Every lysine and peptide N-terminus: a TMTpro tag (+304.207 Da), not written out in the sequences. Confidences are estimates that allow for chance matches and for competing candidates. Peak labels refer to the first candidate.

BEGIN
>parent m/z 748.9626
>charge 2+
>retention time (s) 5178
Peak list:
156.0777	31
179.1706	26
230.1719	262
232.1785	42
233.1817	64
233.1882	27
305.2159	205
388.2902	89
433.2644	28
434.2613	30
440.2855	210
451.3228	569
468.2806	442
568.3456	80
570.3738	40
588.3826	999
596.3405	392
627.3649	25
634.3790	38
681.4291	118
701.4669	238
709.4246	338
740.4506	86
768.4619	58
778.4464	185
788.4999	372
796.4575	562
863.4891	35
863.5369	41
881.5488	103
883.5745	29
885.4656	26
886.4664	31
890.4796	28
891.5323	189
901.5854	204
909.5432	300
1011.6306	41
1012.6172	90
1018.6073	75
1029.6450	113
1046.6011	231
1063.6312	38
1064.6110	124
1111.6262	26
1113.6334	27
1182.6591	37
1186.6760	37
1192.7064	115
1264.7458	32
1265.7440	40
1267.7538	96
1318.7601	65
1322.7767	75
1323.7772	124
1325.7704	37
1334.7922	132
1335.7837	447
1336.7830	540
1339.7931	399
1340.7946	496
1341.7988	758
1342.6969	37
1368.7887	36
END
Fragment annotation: [(451.3228, "y1"), (588.3826, "y2"), (701.4669, "y3"), (788.4999, "y4"), (901.5854, "y5"), (1029.6450, "y6"), (468.2806, "b1"), (596.3405, "b2"), (709.4246, "b3"), (796.4575, "b4"), (909.5432, "b5"), (1046.6011, "b6"), (570.3738, "y2-H2O"), (883.5745, "y5-H2O"), (1011.6306, "y6-H2O"), (1012.6172, "y6-NH3"), (778.4464, "b4-H2O"), (891.5323, "b5-H2O"), (440.2855, "a1"), (568.3456, "a2"), (681.4291, "a3"), (768.4619, "a4"), (881.5488, "a5"), (1018.6073, "a6"), (740.4506, "p-NH3 2+"), (305.2159, "whole tag")]
Possible identities:
#1 YQLSIHK, firm
Calculated monoisotopic mass: 1495.9008 Da | Matched intensity: 58% | Cleavages seen: 6 of 6 | Protein match: Sodium/potassium-transporting ATPase subunit alpha-1 (Atp1a1, Q8VDN2) | Residues: 488-494 | Organism: Mus musculus | Measured neutral mass: 1495.911 Da

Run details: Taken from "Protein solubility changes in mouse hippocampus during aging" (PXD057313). The sample originates from Mus musculus. Sample details: run type: fraction series; material: hippocampus; fraction: 15. Protease for the digest: trypsin. Data were collected with HCD fragmentation on Orbitrap Exploris 480.